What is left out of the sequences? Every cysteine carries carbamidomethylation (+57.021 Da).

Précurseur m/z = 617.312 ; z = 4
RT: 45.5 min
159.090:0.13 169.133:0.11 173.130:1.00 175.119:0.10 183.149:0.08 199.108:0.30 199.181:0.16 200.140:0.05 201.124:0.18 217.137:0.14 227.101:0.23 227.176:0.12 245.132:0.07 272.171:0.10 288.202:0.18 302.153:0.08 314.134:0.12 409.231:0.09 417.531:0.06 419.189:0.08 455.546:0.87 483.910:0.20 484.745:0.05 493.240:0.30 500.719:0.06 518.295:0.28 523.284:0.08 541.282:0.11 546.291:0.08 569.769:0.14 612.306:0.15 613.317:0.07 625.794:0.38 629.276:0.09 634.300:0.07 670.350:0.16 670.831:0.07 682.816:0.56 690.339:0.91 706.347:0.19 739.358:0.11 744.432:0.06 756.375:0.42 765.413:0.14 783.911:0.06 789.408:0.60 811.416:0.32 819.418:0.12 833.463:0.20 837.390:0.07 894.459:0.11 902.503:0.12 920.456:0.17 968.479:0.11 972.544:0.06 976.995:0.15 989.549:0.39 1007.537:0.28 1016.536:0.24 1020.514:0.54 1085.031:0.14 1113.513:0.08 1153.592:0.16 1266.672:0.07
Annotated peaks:
- y1, 175.119
- y2, 288.202
- y4, 518.295
- y6, 690.339
- y7, 789.408
- y8, 902.503
- y9, 1016.536
- y10, 1153.592
- y11, 1266.672
- y13++, 783.911
- y14++, 819.418
- y16++, 920.456
- y17++, 976.995
- y18++, 1020.514
- y19++, 1085.031
- b2, 201.124
- y17-NH3++, 968.479
- a2, 173.130
- int PES, 314.134
- int PESLSD, 629.276
Call: SLPESLSDAHYLHNLVGDTEIR
Match probability: 99%
Modified residues: none; Molecular formula: C107H168N30O37; Theoretical neutral mass: 2465.2187 Da; Observed mass: 2465.219 Da; Order not shown by the fragments: S1-L2, S7-D8, H10-Y11, G17-D18, T19-E20

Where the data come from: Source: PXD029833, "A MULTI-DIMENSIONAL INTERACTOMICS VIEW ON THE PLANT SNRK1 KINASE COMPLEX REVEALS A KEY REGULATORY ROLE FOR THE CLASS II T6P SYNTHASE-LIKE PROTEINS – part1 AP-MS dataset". The sample comes from Arabidopsis thaliana. The proteins underwent trypsin digestion.